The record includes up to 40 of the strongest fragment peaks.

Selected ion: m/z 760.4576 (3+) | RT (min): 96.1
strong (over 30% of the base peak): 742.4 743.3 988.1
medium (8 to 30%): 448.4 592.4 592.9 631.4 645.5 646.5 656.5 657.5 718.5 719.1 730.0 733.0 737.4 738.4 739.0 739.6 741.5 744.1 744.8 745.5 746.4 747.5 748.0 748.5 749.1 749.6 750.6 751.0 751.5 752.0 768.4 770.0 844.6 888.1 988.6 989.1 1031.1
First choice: (itraq8)-ASK(itraq8)PTLNDVVIVSATR (confidence 65%)
Marked peaks:
- y6, 646.5
- y7, 745.5
- y8, 844.6
- b3²⁺, 448.4
- b8²⁺, 718.5
- b9²⁺, 768.4
- y7 13C, 746.4

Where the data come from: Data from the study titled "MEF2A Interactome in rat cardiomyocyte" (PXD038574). Organism of origin: Rattus norvegicus. Affinity purification of Flag-tagged MEF2A from primary neonatal rat cardiomyocytes was used to define the MEF2A interactome. Sample conditions: strain: Sprague Dawley; material: primary neonatal cardiomyocytes; treatment: anti-Flag immunoprecipitation; medium: DMEM/F12 with 10% fetal bovine serum; mixed conditions: 3 Flag-MEF2A transfected and 3 non-transfected control IPs. Proteins were digested with trypsin. The instrument in this experiment was Orbitrap Fusion; ions were fragmented by CID. Fragment masses are of low resolution, good to about 0.5 m/z.